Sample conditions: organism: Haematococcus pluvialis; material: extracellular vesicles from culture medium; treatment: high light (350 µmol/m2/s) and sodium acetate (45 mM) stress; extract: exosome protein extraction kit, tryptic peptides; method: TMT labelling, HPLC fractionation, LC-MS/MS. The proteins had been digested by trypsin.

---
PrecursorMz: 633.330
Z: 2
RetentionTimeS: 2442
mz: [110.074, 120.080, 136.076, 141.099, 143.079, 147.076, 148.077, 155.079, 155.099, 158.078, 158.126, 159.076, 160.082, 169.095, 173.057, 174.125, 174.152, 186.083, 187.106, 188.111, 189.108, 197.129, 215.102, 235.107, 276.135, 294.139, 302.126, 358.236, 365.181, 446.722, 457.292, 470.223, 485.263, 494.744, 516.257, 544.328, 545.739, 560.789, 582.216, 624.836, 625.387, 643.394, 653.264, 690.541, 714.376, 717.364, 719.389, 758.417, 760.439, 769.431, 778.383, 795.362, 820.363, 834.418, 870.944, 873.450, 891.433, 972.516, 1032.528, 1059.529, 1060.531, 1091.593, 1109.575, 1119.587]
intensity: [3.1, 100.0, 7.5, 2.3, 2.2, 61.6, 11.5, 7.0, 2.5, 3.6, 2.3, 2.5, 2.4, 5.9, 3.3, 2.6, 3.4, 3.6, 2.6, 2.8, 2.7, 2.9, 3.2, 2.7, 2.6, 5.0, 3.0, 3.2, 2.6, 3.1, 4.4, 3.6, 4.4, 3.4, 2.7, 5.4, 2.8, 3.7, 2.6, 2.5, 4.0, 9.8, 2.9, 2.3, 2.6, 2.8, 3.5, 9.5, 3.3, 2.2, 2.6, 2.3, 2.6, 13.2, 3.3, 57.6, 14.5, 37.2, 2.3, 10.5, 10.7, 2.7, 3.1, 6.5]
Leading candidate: [+229.1629]-QVSVDDVFQ
P(correct): 0.99
PTMs: a TMT 6/10/11-plex tag on the N-terminus
Formula: C53[13C]4H89N12[15N]O19
Matched intensity: 61%
Cleavages seen: 7 of 8
Protein match: Ribosomal protein L3 (HaLaN_24324, A0A6A0A2R5)
Position in protein: 202-210
Termini: one end was not made by the enzyme
Fragment matches:
ion	m/z
imm(F)	120.080
y1	147.076
int. VS-H2O	169.095
int. VS	187.106
int. VD	215.102
y2-H2O	276.135
b2	457.292
b3	544.328
b4-H2O	625.387
b4	643.394
b5	758.417
b6	873.450
b7	972.516
a8	1091.593
b8	1119.587